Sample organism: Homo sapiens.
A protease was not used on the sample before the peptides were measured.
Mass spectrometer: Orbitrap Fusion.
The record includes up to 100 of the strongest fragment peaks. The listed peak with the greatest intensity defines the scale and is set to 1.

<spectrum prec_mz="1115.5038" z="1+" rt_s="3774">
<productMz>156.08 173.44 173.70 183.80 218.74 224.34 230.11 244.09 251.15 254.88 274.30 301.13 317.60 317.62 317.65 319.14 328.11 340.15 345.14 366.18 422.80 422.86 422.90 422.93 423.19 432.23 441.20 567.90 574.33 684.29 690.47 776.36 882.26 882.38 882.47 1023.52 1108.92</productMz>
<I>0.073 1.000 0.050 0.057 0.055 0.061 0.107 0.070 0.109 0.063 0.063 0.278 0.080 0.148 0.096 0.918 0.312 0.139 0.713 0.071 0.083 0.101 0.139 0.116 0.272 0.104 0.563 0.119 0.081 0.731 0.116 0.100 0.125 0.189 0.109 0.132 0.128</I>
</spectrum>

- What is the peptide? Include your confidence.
  (pyro)-QEVTQDLHY
Reliability: 99%

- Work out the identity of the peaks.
  301.13 = y2-H2O; 319.14 = y2; 340.15 = b3; 345.14 = internal TQD; 366.18 = internal DLH; 423.19 = b4-H2O; 432.23 = y3; 441.20 = b4; 684.29 = b6; 776.36 = y6